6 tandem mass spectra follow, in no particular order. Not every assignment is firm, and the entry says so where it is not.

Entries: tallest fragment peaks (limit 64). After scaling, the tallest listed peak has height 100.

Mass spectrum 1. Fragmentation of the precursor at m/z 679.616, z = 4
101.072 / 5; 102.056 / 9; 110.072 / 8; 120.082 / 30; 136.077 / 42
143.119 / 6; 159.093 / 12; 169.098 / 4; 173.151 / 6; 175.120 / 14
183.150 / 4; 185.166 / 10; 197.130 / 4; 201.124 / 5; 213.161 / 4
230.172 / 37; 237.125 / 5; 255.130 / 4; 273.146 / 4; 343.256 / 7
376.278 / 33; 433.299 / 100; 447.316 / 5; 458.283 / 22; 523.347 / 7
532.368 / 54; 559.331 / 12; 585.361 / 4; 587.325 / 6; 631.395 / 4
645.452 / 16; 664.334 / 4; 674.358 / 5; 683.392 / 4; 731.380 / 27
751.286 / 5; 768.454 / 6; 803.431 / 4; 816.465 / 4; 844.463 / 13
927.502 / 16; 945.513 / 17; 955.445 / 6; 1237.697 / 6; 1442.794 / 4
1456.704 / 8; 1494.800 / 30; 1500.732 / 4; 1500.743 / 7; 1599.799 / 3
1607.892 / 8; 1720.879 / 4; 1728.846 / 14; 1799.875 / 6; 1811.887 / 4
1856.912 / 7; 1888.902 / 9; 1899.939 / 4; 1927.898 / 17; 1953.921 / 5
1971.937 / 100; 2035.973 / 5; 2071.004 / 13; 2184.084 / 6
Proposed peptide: [+229.1629]-LDESGITYIGAEVEAGDVLVGK[+229.1629], carrying a sodium ion in place of a proton (+21.982 Da) at an undetermined site
Match confidence: fairly confident
Peaks accounted for:
101.072 / 5 "?"; 102.056 / 9 "immonium E"; 110.072 / 8 "?"; 120.082 / 30 "?"; 136.077 / 42 "immonium Y"
143.119 / 6 "?"; 159.093 / 12 "?"; 169.098 / 4 "?"; 173.151 / 6 "?"; 175.120 / 14 "?"
183.150 / 4 "?"; 185.166 / 10 "int VL-CO"; 197.130 / 4 "?"; 201.124 / 5 "?"; 213.161 / 4 "int VL"
230.172 / 37 "tag ion"; 237.125 / 5 "?"; 255.130 / 4 "?"; 273.146 / 4 "?"; 343.256 / 7 "b1"
376.278 / 33 "y1"; 433.299 / 100 "y2"; 447.316 / 5 "?"; 458.283 / 22 "b2"; 523.347 / 7 "?"
532.368 / 54 "y3"; 559.331 / 12 "a3"; 585.361 / 4 "?"; 587.325 / 6 "b3"; 631.395 / 4 "?"
645.452 / 16 "y4"; 664.334 / 4 "?"; 674.358 / 5 "b4"; 683.392 / 4 "?"; 731.380 / 27 "b5"
751.286 / 5 "?"; 768.454 / 6 "?"; 803.431 / 4 "?"; 816.465 / 4 "a6"; 844.463 / 13 "b6"
927.502 / 16 "b7-H2O"; 945.513 / 17 "b7"; 955.445 / 6 "?"; 1237.697 / 6 "?"; 1442.794 / 4 "?"
1456.704 / 8 "?"; 1494.800 / 30 "y13"; 1500.732 / 4 "?"; 1500.743 / 7 "b12"; 1599.799 / 3 "b13"
1607.892 / 8 "y14"; 1720.879 / 4 "?"; 1728.846 / 14 "b14"; 1799.875 / 6 "b15"; 1811.887 / 4 "?"
1856.912 / 7 "b16"; 1888.902 / 9 "?"; 1899.939 / 4 "?"; 1927.898 / 17 "?"; 1953.921 / 5 "b17-H2O"
1971.937 / 100 "b17"; 2035.973 / 5 "?"; 2071.004 / 13 "b18"; 2184.084 / 6 "b19"

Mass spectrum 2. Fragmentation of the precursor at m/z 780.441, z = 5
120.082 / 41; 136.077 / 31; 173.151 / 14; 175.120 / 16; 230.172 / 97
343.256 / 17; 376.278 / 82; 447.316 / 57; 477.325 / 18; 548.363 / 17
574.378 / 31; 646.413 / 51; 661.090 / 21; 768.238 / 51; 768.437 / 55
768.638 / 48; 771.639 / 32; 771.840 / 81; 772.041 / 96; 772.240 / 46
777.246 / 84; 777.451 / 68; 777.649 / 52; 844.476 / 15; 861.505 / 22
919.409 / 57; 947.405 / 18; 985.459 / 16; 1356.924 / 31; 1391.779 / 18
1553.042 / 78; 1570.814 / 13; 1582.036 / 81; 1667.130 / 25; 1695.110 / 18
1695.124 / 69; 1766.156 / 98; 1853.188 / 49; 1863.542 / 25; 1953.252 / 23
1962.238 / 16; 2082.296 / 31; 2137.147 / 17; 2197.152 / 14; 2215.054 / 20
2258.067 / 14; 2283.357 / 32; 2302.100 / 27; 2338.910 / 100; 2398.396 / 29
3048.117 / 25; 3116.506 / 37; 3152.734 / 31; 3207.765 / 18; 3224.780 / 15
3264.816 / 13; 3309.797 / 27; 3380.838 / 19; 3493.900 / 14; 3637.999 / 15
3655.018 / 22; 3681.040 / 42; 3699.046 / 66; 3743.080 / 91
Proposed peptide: [+229.1629]-ILK[+229.1629]GEK[+229.1629]PGAIASQTSDNLELFVNTGAAAK[+229.1629] with a calcium ion in place of two protons (+37.947 Da); the site is not settled
Match confidence: fairly confident
Peaks accounted for:
120.082 / 41 "immonium F"; 136.077 / 31 "?"; 173.151 / 14 "?"; 175.120 / 16 "?"; 230.172 / 97 "tag ion"
343.256 / 17 "b1"; 376.278 / 82 "y1"; 447.316 / 57 "y2"; 477.325 / 18 "?"; 548.363 / 17 "?"
574.378 / 31 "?"; 646.413 / 51 "y5"; 661.090 / 21 "b13^3"; 768.238 / 51 "?"; 768.437 / 55 "?"
768.638 / 48 "?"; 771.639 / 32 "?"; 771.840 / 81 "?"; 772.041 / 96 "?"; 772.240 / 46 "?"
777.246 / 84 "?"; 777.451 / 68 "?"; 777.649 / 52 "?"; 844.476 / 15 "y7-NH3"; 861.505 / 22 "y7"
919.409 / 57 "?"; 947.405 / 18 "?"; 985.459 / 16 "?"; 1356.924 / 31 "b6"; 1391.779 / 18 "?"
1553.042 / 78 "?"; 1570.814 / 13 "?"; 1582.036 / 81 "b9"; 1667.130 / 25 "a10"; 1695.110 / 18 "b10"
1695.124 / 69 "?"; 1766.156 / 98 "b11"; 1853.188 / 49 "b12"; 1863.542 / 25 "?"; 1953.252 / 23 "?"
1962.238 / 16 "?"; 2082.296 / 31 "b14"; 2137.147 / 17 "?"; 2197.152 / 14 "?"; 2215.054 / 20 "?"
2258.067 / 14 "?"; 2283.357 / 32 "?"; 2302.100 / 27 "?"; 2338.910 / 100 "?"; 2398.396 / 29 "b17"
3048.117 / 25 "?"; 3116.506 / 37 "?"; 3152.734 / 31 "?"; 3207.765 / 18 "?"; 3224.780 / 15 "?"
3264.816 / 13 "?"; 3309.797 / 27 "b25"; 3380.838 / 19 "b26"; 3493.900 / 14 "?"; 3637.999 / 15 "?"
3655.018 / 22 "?"; 3681.040 / 42 "?"; 3699.046 / 66 "?"; 3743.080 / 91 "?"

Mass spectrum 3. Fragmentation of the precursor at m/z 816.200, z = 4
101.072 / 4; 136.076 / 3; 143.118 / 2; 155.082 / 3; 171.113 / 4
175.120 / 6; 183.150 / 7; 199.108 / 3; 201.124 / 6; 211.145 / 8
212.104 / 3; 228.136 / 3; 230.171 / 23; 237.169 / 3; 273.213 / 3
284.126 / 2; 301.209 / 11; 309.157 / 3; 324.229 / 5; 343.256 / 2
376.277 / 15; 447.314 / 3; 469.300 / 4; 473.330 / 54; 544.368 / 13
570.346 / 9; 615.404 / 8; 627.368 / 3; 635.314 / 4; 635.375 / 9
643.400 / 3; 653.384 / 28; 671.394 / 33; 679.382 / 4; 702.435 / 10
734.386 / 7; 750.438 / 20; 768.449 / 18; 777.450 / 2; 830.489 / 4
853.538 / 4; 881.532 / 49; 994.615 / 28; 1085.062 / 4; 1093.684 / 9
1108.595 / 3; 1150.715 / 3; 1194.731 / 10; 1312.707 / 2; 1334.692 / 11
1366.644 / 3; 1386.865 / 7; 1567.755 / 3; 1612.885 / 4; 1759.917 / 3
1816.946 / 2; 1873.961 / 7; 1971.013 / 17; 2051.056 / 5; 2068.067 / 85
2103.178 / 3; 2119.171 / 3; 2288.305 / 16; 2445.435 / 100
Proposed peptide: [+229.1629]-APATTPLLVTPPGGPTQVPEGAQQSAAPK[+229.1629] plus a sodium ion in place of a proton (+21.982 Da), site not determined
Match confidence: fairly confident
Peaks accounted for:
101.072 / 4 "immonium Q"; 136.076 / 3 "?"; 143.118 / 2 "?"; 155.082 / 3 "int PG"; 171.113 / 4 "int TP-CO"
175.120 / 6 "?"; 183.150 / 7 "int PL-CO"; 199.108 / 3 "int TP"; 201.124 / 6 "int VT"; 211.145 / 8 "int PL"
212.104 / 3 "int PGG"; 228.136 / 3 "int QV"; 230.171 / 23 "tag ion"; 237.169 / 3 "y2^2"; 273.213 / 3 "a1"
284.126 / 2 "?"; 301.209 / 11 "b1"; 309.157 / 3 "int PPGG"; 324.229 / 5 "int PLL"; 343.256 / 2 "?"
376.277 / 15 "y1"; 447.314 / 3 "?"; 469.300 / 4 "b3"; 473.330 / 54 "y2"; 544.368 / 13 "y3"
570.346 / 9 "b4"; 615.404 / 8 "y4"; 627.368 / 3 "?"; 635.314 / 4 "?"; 635.375 / 9 "?"
643.400 / 3 "a5"; 653.384 / 28 "b5-H2O"; 671.394 / 33 "b5"; 679.382 / 4 "?"; 702.435 / 10 "y5"
734.386 / 7 "?"; 750.438 / 20 "b6-H2O"; 768.449 / 18 "b6"; 777.450 / 2 "?"; 830.489 / 4 "y6"
853.538 / 4 "a7"; 881.532 / 49 "b7"; 994.615 / 28 "b8"; 1085.062 / 4 "y20^2"; 1093.684 / 9 "b9"
1108.595 / 3 "?"; 1150.715 / 3 "?"; 1194.731 / 10 "b10"; 1312.707 / 2 "?"; 1334.692 / 11 "y11"
1366.644 / 3 "?"; 1386.865 / 7 "?"; 1567.755 / 3 "?"; 1612.885 / 4 "?"; 1759.917 / 3 "y15"
1816.946 / 2 "y16"; 1873.961 / 7 "y17"; 1971.013 / 17 "y18"; 2051.056 / 5 "y19-NH3"; 2068.067 / 85 "y19"
2103.178 / 3 "?"; 2119.171 / 3 "?"; 2288.305 / 16 "?"; 2445.435 / 100 "?"

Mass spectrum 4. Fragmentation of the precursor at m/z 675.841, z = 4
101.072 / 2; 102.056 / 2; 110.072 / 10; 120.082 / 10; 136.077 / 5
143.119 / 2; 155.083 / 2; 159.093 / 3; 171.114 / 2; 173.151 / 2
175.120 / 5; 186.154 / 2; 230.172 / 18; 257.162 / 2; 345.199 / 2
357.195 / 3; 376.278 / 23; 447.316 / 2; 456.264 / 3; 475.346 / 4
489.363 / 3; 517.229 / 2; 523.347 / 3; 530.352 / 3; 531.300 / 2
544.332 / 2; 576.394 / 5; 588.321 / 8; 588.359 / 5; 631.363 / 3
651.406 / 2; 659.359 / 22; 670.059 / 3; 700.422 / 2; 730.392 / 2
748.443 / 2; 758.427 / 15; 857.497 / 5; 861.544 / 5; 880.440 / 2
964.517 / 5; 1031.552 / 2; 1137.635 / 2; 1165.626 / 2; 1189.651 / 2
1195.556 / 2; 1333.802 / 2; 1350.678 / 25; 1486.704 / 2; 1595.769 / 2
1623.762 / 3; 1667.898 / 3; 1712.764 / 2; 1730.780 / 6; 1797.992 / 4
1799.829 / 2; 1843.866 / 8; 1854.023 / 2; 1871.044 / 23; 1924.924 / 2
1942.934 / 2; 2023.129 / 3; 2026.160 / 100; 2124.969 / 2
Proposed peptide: [+229.1629]-DSVGAVVLGEYEHISEGDTVK[+229.1629] plus a calcium ion in place of two protons (+37.947 Da), site not determined
Match confidence: fairly confident
Peaks accounted for:
101.072 / 2 "?"; 102.056 / 2 "immonium E"; 110.072 / 10 "immonium H"; 120.082 / 10 "?"; 136.077 / 5 "immonium Y"
143.119 / 2 "?"; 155.083 / 2 "?"; 159.093 / 3 "?"; 171.114 / 2 "?"; 173.151 / 2 "?"
175.120 / 5 "?"; 186.154 / 2 "?"; 230.172 / 18 "tag ion"; 257.162 / 2 "?"; 345.199 / 2 "b1"
357.195 / 3 "?"; 376.278 / 23 "y1"; 447.316 / 2 "?"; 456.264 / 3 "?"; 475.346 / 4 "y2"
489.363 / 3 "?"; 517.229 / 2 "?"; 523.347 / 3 "?"; 530.352 / 3 "?"; 531.300 / 2 "b3"
544.332 / 2 "?"; 576.394 / 5 "y3"; 588.321 / 8 "b4"; 588.359 / 5 "?"; 631.363 / 3 "a5"
651.406 / 2 "?"; 659.359 / 22 "b5"; 670.059 / 3 "?"; 700.422 / 2 "?"; 730.392 / 2 "?"
748.443 / 2 "y5"; 758.427 / 15 "b6"; 857.497 / 5 "b7"; 861.544 / 5 "?"; 880.440 / 2 "?"
964.517 / 5 "y7"; 1031.552 / 2 "?"; 1137.635 / 2 "?"; 1165.626 / 2 "?"; 1189.651 / 2 "?"
1195.556 / 2 "?"; 1333.802 / 2 "?"; 1350.678 / 25 "p^2"; 1486.704 / 2 "b12"; 1595.769 / 2 "a13"
1623.762 / 3 "b13"; 1667.898 / 3 "?"; 1712.764 / 2 "y13-H2O"; 1730.780 / 6 "y13"; 1797.992 / 4 "?"
1799.829 / 2 "?"; 1843.866 / 8 "y14"; 1854.023 / 2 "?"; 1871.044 / 23 "?"; 1924.924 / 2 "y15-H2O"
1942.934 / 2 "y15"; 2023.129 / 3 "?"; 2026.160 / 100 "?"; 2124.969 / 2 "b18"

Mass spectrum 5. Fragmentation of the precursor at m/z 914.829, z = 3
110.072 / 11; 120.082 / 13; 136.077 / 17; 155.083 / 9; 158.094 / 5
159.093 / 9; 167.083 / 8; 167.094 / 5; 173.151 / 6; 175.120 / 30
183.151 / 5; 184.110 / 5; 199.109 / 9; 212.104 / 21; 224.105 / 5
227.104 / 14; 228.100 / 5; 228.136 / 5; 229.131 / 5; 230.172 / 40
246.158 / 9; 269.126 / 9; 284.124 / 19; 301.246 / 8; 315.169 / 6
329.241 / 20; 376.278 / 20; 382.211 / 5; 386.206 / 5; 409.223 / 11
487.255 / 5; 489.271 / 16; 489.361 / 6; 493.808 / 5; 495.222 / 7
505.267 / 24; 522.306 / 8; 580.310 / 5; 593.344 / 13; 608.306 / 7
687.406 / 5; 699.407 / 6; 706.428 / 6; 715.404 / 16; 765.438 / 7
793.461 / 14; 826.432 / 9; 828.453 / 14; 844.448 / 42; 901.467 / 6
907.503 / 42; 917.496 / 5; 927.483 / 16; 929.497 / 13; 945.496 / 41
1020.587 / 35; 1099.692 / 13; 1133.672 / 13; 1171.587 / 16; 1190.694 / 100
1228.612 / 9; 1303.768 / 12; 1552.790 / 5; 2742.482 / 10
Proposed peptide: [+229.1629]-VC[+57.0215]P[+15.9949]IETPEGPNIGLINSLALYAR
Match confidence: leaning
Peaks accounted for:
110.072 / 11 "?"; 120.082 / 13 "?"; 136.077 / 17 "immonium Y"; 155.083 / 9 "int GP"; 158.094 / 5 "y1-NH3"
159.093 / 9 "?"; 167.083 / 8 "?"; 167.094 / 5 "?"; 173.151 / 6 "?"; 175.120 / 30 "y1"
183.151 / 5 "?"; 184.110 / 5 "int PN-CO"; 199.109 / 9 "int TP"; 212.104 / 21 "int PN"; 224.105 / 5 "?"
227.104 / 14 "int PE"; 228.100 / 5 "?"; 228.136 / 5 "int NI"; 229.131 / 5 "y2-NH3"; 230.172 / 40 "tag ion"
246.158 / 9 "y2"; 269.126 / 9 "int GPN"; 284.124 / 19 "int PEG"; 301.246 / 8 "a1"; 315.169 / 6 "int INS"
329.241 / 20 "b1"; 376.278 / 20 "?"; 382.211 / 5 "int GPNI"; 386.206 / 5 "int NSLA"; 409.223 / 11 "y3"
487.255 / 5 "?"; 489.271 / 16 "b2"; 489.361 / 6 "?"; 493.808 / 5 "?"; 495.222 / 7 "int PEGPN"
505.267 / 24 "?"; 522.306 / 8 "y4"; 580.310 / 5 "?"; 593.344 / 13 "y5"; 608.306 / 7 "int PEGPNI"
687.406 / 5 "a4"; 699.407 / 6 "?"; 706.428 / 6 "y6"; 715.404 / 16 "b4"; 765.438 / 7 "?"
793.461 / 14 "y7"; 826.432 / 9 "b5-H2O"; 828.453 / 14 "?"; 844.448 / 42 "b5"; 901.467 / 6 "?"
907.503 / 42 "y8"; 917.496 / 5 "a6"; 927.483 / 16 "b6-H2O"; 929.497 / 13 "?"; 945.496 / 41 "b6"
1020.587 / 35 "y9"; 1099.692 / 13 "?"; 1133.672 / 13 "y10"; 1171.587 / 16 "b8"; 1190.694 / 100 "y11"
1228.612 / 9 "b9"; 1303.768 / 12 "y12"; 1552.790 / 5 "b12"; 2742.482 / 10 "p"

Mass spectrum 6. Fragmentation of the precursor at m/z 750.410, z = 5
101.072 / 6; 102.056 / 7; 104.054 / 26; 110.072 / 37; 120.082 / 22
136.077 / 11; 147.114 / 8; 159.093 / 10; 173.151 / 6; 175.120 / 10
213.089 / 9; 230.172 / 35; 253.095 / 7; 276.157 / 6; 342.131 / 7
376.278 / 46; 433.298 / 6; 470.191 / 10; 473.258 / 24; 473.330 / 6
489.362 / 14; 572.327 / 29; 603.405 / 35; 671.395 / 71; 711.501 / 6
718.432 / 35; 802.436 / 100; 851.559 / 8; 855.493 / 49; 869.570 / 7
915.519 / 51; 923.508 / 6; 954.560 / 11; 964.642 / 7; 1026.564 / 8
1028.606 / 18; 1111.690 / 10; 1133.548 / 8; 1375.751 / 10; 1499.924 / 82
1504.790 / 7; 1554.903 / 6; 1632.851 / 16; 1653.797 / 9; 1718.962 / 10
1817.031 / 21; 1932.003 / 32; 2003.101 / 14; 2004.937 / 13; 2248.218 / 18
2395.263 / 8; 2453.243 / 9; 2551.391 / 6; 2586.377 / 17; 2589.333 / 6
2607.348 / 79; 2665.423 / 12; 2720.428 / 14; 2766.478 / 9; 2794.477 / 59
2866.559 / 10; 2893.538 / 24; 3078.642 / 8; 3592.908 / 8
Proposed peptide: [+229.1629]-GADVVMILLPDEQIADVYK[+229.1629]NEVHDNIK[+229.1629] with a sodium ion in place of a proton (+21.982 Da) (unlocalised)
Match confidence: fairly confident
Peaks accounted for:
101.072 / 6 "immonium Q"; 102.056 / 7 "immonium E"; 104.054 / 26 "immonium M"; 110.072 / 37 "immonium H"; 120.082 / 22 "?"
136.077 / 11 "immonium Y"; 147.114 / 8 "?"; 159.093 / 10 "?"; 173.151 / 6 "?"; 175.120 / 10 "?"
213.089 / 9 "?"; 230.172 / 35 "tag ion"; 253.095 / 7 "int HD"; 276.157 / 6 "?"; 342.131 / 7 "?"
376.278 / 46 "y1"; 433.298 / 6 "?"; 470.191 / 10 "?"; 473.258 / 24 "b3"; 473.330 / 6 "?"
489.362 / 14 "y2"; 572.327 / 29 "b4"; 603.405 / 35 "y3"; 671.395 / 71 "b5"; 711.501 / 6 "?"
718.432 / 35 "y4"; 802.436 / 100 "b6"; 851.559 / 8 "?"; 855.493 / 49 "y5"; 869.570 / 7 "?"
915.519 / 51 "b7"; 923.508 / 6 "?"; 954.560 / 11 "y6"; 964.642 / 7 "?"; 1026.564 / 8 "?"
1028.606 / 18 "b8"; 1111.690 / 10 "?"; 1133.548 / 8 "?"; 1375.751 / 10 "b11"; 1499.924 / 82 "?"
1504.790 / 7 "b12"; 1554.903 / 6 "y9"; 1632.851 / 16 "b13"; 1653.797 / 9 "?"; 1718.962 / 10 "?"
1817.031 / 21 "y11"; 1932.003 / 32 "b16"; 2003.101 / 14 "y13"; 2004.937 / 13 "?"; 2248.218 / 18 "?"
2395.263 / 8 "?"; 2453.243 / 9 "?"; 2551.391 / 6 "b19"; 2586.377 / 17 "?"; 2589.333 / 6 "y18-H2O"
2607.348 / 79 "y18"; 2665.423 / 12 "b20"; 2720.428 / 14 "y19"; 2766.478 / 9 "a21"; 2794.477 / 59 "b21"
2866.559 / 10 "?"; 2893.538 / 24 "b22"; 3078.642 / 8 "?"; 3592.908 / 8 "?"

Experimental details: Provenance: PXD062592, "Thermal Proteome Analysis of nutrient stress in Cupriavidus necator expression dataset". The sample was prepared from Cupriavidus necator H16. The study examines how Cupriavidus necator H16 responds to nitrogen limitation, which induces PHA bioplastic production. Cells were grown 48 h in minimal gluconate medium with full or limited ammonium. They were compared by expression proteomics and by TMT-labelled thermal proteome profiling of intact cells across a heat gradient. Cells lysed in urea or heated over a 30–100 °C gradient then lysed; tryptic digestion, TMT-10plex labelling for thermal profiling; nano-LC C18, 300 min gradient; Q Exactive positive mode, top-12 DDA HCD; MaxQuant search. Digestion protease: trypsin. The peptides were measured on Q Exactive. Fragment m/z values are singly charged equivalents where a charge could be assigned, and as recorded otherwise.